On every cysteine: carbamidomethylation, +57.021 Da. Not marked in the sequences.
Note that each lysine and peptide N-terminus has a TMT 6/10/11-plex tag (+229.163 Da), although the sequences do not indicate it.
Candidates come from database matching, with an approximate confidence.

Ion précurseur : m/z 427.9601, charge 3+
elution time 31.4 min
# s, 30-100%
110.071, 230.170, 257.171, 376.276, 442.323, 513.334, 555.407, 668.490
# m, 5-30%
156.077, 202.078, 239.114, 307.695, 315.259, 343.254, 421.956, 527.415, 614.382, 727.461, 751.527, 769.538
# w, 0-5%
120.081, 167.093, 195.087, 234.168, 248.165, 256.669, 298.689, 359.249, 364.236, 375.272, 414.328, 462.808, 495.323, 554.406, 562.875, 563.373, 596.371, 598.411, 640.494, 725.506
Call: IVLLTHK
Match probability: 0.99
Modified residues: only the fixed ones | Calculated monoisotopic mass: 1280.8586 Da | Mass error: -0.1 ppm | Explained intensity: 92% | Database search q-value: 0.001 | Precursor neutral mass: 1280.858 Da
Peak annotations: 555.407 [b3]; 376.276 [y1]; 442.323 [b2]; 257.171 [y2++]; 110.071 [imm. H]; 513.334 [y2]; 668.490 [b4]; 230.170 [cleaved tag]; 614.382 [y3]; 343.254 [b1]; 307.695 [y3++]; 769.538 [b5]; 315.259 [a1]; 751.527 [b5-H2O]; 421.956 [parent-H2O+++]; 727.461 [y4]; 527.415 [a3]; 239.114 [internal TH]; 414.328 [a2]; 298.689 [y3-H2O++]; 596.371 [y3-H2O]; 640.494 [a4]; 495.323 [y2-H2O]; 364.236 [y4++]; 359.249 [y1-NH3]

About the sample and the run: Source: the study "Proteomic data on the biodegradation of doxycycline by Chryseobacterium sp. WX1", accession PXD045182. Sample from Chryseobacterium sp. P567. The sample: strain: WX1; material: cells; time: 24 h; medium: doxycycline degradation medium. Digestion: trypsin. Spectra were recorded on Orbitrap Exploris 480 using HCD fragmentation.